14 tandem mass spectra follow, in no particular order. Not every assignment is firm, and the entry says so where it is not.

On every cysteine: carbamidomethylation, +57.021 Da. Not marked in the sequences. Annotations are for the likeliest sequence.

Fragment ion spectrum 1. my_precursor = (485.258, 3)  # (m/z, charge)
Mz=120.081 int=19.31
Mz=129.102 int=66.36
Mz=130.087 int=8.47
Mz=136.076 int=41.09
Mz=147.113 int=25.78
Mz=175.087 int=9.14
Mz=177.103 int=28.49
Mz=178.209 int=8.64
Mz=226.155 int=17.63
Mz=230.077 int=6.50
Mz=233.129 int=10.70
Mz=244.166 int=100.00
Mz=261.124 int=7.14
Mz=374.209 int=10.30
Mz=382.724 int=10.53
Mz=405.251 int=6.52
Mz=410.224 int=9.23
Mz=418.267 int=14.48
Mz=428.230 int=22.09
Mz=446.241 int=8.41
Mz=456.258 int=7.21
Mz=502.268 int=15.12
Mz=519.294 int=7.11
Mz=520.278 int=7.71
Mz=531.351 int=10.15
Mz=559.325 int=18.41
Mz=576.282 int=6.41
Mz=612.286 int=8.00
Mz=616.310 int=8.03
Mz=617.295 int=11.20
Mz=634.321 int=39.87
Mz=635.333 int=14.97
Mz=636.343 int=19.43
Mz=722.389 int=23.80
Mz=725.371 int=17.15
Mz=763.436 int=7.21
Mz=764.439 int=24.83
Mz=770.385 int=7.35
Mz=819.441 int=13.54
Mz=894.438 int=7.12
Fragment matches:
147.113: y1 +K
244.166: y2 +P
446.241: y3 +W(+15.99)
559.325: y4 +L
722.389: y5 +Y
819.441: y6 +P
410.224: y6^2
405.251: b3 +KLY
519.294: b4 +N
634.321: b5 +D
894.438: b7 +PY
129.102: y1-18
130.087: y1-17
226.155: y2-18
428.230: y3-18
502.268: b4-17
616.310: b5-18
617.295: b5-17
230.077: int(ND)
233.129: int(PY-28)
261.124: int(PY)
374.209: int(PYL)
576.282: int(PYLW(+15.99))
136.076: immonium Y
635.333: b5 13C
Putative peptide: KLYNDPYLW(+15.99)PK with an M+1 precursor
P(correct): 99%
Other possibilities: none
Formula: C71H101N15O18
Residues the ladder does not order: K1-Y3

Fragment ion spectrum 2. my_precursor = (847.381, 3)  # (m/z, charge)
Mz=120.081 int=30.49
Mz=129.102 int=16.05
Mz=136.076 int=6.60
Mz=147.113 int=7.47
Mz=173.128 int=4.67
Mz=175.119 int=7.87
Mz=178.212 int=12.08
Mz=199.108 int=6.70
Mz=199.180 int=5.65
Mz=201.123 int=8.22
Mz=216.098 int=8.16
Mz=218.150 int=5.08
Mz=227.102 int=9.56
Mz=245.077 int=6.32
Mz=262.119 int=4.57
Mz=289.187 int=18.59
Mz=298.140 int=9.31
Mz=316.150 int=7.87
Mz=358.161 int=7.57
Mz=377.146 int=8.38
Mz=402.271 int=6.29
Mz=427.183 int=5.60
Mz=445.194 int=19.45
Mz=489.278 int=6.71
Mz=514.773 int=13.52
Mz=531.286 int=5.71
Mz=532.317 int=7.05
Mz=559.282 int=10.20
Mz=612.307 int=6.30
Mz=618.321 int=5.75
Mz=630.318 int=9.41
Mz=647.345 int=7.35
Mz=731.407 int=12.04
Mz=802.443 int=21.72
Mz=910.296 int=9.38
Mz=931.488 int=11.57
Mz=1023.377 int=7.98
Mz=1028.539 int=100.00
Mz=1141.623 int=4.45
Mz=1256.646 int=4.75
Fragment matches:
175.119: y1 +R
489.278: y4 +NTV
618.321: y5 +E
731.407: y6 +L
802.443: y7 +A
931.488: y8 +E
1028.539: y9 +P
514.773: y9^2
1141.623: y10 +L
1256.646: y11 +D
216.098: b2 +SQ
910.296: b7
1023.377: b8 +L
173.128: int(TV-28)
199.108: int(PE-28)
201.123: int(TV)
227.102: int(PE)
262.119: int(FN)
298.140: int(PEA)
377.146: int(FND)
120.081: immonium F
Putative peptide: SQEEM(+15.99)CELFNDLPEALENTVR
P(correct): 99%
Other possibilities: none
Formula: C105H166N28O41S2
Residues the ladder does not order: S1-Q2, E3-E7, F9-N10, N18-V20

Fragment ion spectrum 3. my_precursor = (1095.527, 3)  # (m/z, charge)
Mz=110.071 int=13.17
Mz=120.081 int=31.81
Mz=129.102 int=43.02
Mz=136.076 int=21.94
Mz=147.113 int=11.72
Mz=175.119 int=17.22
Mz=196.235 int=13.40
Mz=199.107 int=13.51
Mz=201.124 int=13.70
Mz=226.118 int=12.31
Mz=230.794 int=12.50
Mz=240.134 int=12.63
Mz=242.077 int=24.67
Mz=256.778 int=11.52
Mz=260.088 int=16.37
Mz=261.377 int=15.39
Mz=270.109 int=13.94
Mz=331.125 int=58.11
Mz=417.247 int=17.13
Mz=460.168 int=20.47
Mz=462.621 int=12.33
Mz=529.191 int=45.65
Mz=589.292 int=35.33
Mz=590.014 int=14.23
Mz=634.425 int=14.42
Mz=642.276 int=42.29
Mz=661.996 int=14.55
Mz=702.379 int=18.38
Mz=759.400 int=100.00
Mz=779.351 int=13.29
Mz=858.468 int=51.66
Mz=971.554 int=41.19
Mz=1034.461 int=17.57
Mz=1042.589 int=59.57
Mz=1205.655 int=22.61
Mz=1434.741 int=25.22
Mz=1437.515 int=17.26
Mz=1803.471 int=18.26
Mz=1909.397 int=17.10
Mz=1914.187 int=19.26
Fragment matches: none made
Putative peptide: no confident match

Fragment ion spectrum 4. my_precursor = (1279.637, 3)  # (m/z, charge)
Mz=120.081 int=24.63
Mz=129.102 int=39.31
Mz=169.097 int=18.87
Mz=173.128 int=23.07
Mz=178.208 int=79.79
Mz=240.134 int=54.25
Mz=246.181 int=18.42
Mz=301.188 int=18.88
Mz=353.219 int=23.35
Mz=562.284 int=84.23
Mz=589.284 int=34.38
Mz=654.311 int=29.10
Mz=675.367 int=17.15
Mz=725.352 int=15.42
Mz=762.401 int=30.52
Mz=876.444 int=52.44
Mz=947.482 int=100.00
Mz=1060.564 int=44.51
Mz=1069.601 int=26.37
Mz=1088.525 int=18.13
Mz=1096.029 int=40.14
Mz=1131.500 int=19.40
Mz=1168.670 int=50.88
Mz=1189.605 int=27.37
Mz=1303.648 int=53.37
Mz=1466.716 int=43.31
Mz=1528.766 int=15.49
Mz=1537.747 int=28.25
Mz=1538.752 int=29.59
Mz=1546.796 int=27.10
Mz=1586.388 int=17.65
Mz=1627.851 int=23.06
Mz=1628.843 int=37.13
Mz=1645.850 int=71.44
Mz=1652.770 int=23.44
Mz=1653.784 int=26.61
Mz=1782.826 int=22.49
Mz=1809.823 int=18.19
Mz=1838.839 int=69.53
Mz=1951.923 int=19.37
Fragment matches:
246.181: y2 +VK
562.284: y5 +SND
675.367: y6 +I
762.401: y7 +S
876.444: y8 +N
947.482: y9 +A
1060.564: y10 +I
1189.605: y11 +E
1303.648: y12 +N
1466.716: y13 +Y
1537.747: y14 +A
1652.770: y15 +D
1838.839: y17 +GE
1951.923: y18 +L
1096.029: y21^2 +PAA
1069.601: b10
1168.670: b11 +V
1546.796: b15
1645.850: b16 +V
129.102: y1-18
725.352: y13-17^2
1528.766: b15-18
1627.851: b16-18
1628.843: b16-17
169.097: int(PA)
240.134: int(PAA)
353.219: int(PAAL)
1538.752: y14 13C
1653.784: y15 13C
Putative peptide: LKNLANNSTLVM(+15.99)SGSVPAALGEDAYNEIANSISNDVK with an M+1 precursor
P(correct): 99%
Other possibilities: none
Formula: C162H267N45O60S
Residues the ladder does not order: L1-L10, M12-S15, P17-A19, G21-E22, S33-D35, V36-K37

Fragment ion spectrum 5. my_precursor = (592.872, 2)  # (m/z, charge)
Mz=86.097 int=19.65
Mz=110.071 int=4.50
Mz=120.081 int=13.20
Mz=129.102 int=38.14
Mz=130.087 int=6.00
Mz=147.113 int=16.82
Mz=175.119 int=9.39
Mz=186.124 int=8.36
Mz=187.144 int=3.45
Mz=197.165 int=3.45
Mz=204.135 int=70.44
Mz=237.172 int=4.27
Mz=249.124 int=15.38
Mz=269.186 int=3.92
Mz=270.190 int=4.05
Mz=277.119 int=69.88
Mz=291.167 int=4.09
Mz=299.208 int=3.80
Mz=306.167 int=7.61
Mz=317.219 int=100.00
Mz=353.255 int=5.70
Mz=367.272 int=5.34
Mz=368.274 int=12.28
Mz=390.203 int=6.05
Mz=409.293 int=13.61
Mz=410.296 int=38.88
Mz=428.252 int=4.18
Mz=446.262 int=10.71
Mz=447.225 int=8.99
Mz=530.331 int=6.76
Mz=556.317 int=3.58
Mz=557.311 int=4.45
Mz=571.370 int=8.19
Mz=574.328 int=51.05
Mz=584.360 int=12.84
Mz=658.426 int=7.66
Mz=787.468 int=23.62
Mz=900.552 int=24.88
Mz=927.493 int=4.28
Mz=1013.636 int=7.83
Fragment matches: none made
Putative peptide: unassigned

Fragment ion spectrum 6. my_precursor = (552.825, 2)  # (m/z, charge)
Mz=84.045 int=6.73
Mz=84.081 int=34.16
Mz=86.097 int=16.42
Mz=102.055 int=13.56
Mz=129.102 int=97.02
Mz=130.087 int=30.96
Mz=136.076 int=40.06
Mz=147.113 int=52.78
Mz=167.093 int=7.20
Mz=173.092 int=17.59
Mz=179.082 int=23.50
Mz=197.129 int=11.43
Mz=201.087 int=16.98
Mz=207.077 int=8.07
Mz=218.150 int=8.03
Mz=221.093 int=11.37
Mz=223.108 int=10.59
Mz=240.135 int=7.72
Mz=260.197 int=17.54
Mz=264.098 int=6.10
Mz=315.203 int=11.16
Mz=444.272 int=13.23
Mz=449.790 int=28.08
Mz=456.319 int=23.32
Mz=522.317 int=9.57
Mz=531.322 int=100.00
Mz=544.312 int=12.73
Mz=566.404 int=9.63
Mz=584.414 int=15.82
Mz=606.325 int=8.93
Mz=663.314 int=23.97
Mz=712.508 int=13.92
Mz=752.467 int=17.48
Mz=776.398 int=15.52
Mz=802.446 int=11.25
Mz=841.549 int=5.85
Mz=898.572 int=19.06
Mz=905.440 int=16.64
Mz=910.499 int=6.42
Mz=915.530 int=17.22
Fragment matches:
147.113: y1 +K
260.197: y2 +I
456.319: y4 +PV
584.414: y5 +K
712.508: y6 +K
841.549: y7 +E
898.572: y8 +G
449.790: y8^2
129.102: y1-18
130.087: y1-17
84.045: immonium E-18
84.081: immonium K-17
86.097: immonium L/I
102.055: immonium E
136.076: immonium Y
Putative peptide: (+42.01)-YGEKKPVIK with an M+1 precursor
P(correct): 99%
Other possibilities: none
Formula: C52H86N12O14
Residues the ladder does not order: P6-V7

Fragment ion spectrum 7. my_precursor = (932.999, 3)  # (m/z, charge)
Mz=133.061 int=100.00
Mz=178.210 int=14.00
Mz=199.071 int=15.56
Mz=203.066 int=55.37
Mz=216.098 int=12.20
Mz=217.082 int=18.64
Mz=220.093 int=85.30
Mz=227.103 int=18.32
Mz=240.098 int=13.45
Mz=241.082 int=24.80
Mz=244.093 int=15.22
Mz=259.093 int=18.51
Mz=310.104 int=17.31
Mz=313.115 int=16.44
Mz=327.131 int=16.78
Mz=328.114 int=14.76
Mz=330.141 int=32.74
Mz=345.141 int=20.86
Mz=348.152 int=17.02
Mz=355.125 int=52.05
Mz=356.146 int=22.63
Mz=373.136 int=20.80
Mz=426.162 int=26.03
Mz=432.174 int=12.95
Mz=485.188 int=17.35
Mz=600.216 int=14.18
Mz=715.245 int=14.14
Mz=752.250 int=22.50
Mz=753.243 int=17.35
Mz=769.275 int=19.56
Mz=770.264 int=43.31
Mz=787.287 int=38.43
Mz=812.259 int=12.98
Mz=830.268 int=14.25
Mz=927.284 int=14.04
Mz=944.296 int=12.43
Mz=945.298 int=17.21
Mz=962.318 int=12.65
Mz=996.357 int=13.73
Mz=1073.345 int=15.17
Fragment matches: none made
Putative peptide: unassigned

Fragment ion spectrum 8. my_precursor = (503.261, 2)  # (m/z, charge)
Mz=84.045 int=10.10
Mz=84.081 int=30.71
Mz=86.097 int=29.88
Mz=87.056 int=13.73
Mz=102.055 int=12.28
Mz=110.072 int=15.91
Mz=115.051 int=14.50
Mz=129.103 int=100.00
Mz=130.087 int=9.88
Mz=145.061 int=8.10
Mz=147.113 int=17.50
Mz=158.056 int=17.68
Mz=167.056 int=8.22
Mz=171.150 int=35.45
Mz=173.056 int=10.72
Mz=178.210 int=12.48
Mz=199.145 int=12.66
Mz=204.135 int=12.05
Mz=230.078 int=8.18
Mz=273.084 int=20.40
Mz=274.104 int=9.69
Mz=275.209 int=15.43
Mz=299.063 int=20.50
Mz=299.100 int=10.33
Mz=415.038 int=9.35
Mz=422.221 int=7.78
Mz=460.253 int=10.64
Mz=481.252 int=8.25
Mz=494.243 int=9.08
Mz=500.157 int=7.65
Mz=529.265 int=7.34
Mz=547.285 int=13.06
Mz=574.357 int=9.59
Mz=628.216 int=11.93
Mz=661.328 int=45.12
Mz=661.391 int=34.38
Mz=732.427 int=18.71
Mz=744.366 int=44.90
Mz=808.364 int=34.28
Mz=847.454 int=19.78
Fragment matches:
147.113: y1 +K
275.209: y2 +K
574.357: y5 +DAI
661.391: y6 +S
732.427: y7 +A
847.454: y8 +D
129.103: y1-18
130.087: y1-17
274.104: int(DAS)
84.081: immonium K-17
86.097: immonium L/I
87.056: immonium N
Putative peptide: (+42.01)-NDASDAIKK with an M+2 precursor
P(correct): 99%
Other possibilities: none
Formula: C41H70N12O17
Residues the ladder does not order: D5-I7

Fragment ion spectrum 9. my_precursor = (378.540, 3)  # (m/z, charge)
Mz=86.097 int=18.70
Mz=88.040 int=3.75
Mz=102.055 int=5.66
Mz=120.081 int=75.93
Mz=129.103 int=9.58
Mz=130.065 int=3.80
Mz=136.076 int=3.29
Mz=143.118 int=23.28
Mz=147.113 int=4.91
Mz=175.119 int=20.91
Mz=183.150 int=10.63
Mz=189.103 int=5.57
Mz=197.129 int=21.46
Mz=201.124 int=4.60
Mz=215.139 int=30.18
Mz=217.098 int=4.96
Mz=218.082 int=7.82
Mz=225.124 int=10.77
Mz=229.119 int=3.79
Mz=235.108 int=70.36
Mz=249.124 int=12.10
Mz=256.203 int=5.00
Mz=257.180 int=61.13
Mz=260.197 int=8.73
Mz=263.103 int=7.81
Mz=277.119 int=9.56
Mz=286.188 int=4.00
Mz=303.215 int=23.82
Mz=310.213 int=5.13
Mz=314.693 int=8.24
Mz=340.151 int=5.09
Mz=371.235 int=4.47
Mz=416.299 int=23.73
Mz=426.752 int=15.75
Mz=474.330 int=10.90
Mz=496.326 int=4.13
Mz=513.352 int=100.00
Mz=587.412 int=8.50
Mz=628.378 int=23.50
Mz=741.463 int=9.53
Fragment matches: none made
Putative peptide: none found

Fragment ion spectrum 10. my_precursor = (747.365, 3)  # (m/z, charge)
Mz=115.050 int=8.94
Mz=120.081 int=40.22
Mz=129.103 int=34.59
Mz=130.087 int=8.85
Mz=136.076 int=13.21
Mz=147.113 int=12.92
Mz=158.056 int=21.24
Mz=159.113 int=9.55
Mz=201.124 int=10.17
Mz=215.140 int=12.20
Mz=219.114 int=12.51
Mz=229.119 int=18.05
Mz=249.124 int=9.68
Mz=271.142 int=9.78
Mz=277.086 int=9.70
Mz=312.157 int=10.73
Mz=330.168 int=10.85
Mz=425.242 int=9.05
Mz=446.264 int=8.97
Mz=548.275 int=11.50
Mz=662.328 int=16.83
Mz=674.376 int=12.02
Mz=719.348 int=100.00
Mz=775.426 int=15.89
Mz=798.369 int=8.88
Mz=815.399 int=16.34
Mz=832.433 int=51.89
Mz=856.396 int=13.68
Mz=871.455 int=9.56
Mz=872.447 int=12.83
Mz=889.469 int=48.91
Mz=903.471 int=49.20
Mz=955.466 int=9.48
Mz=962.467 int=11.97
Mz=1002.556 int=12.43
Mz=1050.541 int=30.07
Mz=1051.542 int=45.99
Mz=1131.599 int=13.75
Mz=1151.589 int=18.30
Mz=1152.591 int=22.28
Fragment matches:
147.113: y1 +K
446.264: y4 +DAI
674.376: y6 +VE
775.426: y7 +T
889.469: y8 +N
1002.556: y9 +I
1131.599: y10 +E
962.467: b8
129.103: y1-18
130.087: y1-17
871.455: y8-18
872.447: y8-17
798.369: b7-17
312.157: int(TVE-18)
330.168: int(TVE)
120.081: immonium F
Putative peptide: (+42.01)-N(+0.98)IEKGTEFM(+15.99)EINTVEDAIK
P(correct): 80%
Other possibilities: (+42.01)-NIEKGTEFM(+15.99)EINTVEDAIK with an M+1 precursor - 10%
The 1 Da shift has two readings: isotope or deamidation.

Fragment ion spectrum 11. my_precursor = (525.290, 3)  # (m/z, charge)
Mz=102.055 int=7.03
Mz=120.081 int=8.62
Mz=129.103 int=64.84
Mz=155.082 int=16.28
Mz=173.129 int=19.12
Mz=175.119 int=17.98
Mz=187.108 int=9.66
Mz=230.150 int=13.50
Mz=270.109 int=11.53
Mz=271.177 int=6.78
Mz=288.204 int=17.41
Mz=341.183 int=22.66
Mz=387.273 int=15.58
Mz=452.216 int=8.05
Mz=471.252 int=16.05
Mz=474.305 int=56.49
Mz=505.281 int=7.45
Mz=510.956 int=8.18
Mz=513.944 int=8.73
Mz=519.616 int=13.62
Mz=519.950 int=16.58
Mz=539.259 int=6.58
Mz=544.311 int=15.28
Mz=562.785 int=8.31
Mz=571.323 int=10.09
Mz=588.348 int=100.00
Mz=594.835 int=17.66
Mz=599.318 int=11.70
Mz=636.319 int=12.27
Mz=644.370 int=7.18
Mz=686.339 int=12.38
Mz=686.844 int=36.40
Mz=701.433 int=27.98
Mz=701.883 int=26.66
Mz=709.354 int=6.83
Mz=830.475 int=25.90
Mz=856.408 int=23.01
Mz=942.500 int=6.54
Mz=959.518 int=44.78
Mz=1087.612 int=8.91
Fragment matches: none made
Putative peptide: no peptide assigned

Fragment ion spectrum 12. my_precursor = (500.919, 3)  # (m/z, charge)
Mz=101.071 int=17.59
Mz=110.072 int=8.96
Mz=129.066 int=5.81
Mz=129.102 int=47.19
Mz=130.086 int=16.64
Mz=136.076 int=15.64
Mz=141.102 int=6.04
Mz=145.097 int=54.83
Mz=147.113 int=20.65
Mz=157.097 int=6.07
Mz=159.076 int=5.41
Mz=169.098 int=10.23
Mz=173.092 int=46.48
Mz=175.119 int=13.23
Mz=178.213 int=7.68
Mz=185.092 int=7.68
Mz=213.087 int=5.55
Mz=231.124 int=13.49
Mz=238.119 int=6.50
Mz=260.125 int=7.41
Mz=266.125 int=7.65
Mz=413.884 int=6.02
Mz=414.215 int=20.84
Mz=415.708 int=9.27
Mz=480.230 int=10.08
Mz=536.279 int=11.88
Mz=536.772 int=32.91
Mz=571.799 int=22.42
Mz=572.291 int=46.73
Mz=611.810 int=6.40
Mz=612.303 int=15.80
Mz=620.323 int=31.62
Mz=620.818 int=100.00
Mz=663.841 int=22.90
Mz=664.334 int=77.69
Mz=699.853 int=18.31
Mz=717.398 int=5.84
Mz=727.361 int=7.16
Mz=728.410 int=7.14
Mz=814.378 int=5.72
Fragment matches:
175.119: y1 +R
480.230: y7^2
536.772: y8^2 +L
572.291: y9^2 +A
620.818: y10^2 +P
414.215: y10^3
664.334: y11^2 +S
699.853: y12^2 +A
173.092: b2 +TA
260.125: b3 +S
612.303: y10-17^2
145.097: a2
141.102: int(PA-28)
157.097: int(SP-28)
159.076: int(AS)
169.098: int(PA)
185.092: int(SP)
101.071: immonium Q
Putative peptide: TASPALQN(+0.98)CPQRR with an M+1 precursor
P(correct): 65%
Other possibilities: TASPALQ(+0.98)NCPQRR with an M+1 precursor - 20%; TASPALQNCPQ(+0.98)RR with an M+1 precursor - 10%
The peaks do not settle the modification site.

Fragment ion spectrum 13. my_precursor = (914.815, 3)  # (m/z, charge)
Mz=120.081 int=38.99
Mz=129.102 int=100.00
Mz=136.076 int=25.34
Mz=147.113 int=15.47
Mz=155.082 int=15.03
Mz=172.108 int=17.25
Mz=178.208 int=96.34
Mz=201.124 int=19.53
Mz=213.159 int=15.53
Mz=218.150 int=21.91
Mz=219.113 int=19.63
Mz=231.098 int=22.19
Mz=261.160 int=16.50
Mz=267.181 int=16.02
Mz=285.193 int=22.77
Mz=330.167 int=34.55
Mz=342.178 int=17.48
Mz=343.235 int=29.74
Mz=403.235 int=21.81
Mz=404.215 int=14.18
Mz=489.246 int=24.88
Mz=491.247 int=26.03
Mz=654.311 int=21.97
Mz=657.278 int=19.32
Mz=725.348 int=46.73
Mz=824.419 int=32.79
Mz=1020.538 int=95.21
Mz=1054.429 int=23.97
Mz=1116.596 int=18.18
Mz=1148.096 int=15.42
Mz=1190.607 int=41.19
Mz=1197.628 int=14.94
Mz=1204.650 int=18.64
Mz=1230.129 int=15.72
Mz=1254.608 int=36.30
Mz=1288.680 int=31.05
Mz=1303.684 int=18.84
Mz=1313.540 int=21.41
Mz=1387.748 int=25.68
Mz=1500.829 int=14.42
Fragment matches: none made
Putative peptide: not identified

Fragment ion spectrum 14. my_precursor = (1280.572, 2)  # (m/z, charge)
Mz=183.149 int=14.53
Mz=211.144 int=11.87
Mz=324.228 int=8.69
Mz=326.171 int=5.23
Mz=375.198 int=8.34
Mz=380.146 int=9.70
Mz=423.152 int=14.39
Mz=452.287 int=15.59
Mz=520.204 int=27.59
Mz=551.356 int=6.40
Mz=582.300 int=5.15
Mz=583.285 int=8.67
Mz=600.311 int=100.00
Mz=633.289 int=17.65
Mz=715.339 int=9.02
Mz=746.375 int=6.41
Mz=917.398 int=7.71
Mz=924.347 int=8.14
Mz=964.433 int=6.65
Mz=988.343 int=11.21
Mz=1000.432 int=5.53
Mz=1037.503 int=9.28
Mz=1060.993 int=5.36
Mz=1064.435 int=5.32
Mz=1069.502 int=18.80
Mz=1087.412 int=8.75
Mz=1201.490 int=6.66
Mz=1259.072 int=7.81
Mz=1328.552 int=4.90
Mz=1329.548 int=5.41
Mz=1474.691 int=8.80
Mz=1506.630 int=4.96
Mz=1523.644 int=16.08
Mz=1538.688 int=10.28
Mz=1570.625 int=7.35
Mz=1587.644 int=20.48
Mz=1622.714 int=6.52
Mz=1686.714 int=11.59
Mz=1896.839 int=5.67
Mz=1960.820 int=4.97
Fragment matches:
375.198: y3 +NNK
600.311: y6 +PGA
715.339: y7 +D
917.398: y9 +SD
1064.435: y10 +M(+15.99)
1201.490: y11 +H
1329.548: y12 +Q
1587.644: y15 +GSN
1686.714: y16 +V
964.433: y18^2 +LQ
1069.502: y20^2 +PI
583.285: y6-17
1000.432: y10-64
1523.644: y15-64
1570.625: y15-17
1622.714: y16-64
1037.503: y20-64^2
1060.993: y20-17^2
183.149: int(PI-28)
211.144: int(PI)
324.228: int(PIL)
326.171: int(DPI)
452.287: int(PILQ)
551.356: int(PILQV)
Putative peptide: (+42.01)-TYDPILQVGSNQHM(+15.99)SDDPGANNK with an M+1 precursor
P(correct): 98%
Other possibilities: none
Formula: C106H163N31O41S
Residues the ladder does not order: T1-D3, P4-I5, L6-Q7, G9-N11, S15-D16, P18-A20, N21-K23

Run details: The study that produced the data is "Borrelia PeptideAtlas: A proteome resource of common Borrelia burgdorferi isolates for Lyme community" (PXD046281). Derived from Borreliella burgdorferi. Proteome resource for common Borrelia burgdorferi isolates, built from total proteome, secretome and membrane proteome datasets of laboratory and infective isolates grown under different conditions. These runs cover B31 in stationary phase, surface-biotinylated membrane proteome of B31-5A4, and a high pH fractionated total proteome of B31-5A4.